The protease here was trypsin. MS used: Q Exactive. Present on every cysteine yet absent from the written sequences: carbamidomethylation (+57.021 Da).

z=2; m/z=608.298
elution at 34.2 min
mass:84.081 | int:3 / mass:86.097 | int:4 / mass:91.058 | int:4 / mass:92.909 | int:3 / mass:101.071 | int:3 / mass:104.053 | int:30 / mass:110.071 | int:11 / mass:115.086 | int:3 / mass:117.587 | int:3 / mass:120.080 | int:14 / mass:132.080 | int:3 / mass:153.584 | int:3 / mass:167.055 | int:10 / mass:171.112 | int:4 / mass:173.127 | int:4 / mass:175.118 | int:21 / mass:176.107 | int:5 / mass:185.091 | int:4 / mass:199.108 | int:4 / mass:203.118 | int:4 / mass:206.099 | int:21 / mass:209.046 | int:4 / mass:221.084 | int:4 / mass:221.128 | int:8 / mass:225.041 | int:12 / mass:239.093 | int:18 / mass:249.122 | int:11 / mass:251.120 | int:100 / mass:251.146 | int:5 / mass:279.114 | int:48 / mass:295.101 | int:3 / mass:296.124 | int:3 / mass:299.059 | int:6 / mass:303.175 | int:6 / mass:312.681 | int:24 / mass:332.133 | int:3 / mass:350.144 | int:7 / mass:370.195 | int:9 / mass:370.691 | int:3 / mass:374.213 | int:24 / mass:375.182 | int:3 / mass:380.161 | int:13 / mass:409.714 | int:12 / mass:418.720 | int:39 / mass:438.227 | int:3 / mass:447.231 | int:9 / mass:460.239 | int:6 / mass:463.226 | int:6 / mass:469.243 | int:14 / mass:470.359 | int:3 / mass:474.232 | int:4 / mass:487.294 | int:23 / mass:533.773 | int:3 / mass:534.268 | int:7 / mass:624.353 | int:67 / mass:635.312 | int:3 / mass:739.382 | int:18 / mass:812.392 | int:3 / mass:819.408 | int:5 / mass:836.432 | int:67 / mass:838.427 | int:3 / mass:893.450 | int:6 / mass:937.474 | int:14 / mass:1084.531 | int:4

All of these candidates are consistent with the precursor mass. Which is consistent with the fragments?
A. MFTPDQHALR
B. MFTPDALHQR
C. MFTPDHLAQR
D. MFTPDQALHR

Answer: C (MFTPDHLAQR).

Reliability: firm
Fragment matches: a2 (251.120); y7 (836.432); y5 (624.353); b2 (279.114); y7^2 (418.720); imm M (104.053); y5^2 (312.681); y3 (374.213); y4 (487.294); y1 (175.118); y6 (739.382); y8 (937.474); y8^2 (469.243); imm F (120.080); b3 (380.161); y7-18^2 (409.714); int FT (249.122); imm H (110.071); y6^2 (370.195); int FT-28 (221.128); int PDH (350.144); y9-17^2 (534.268); y8-18^2 (460.239); y2 (303.175); int PDHL (463.226); y7-17 (819.408); imm L/I (86.097); int TP (199.108); int TP-28 (171.112); y9-18^2 (533.773); imm Q (101.071)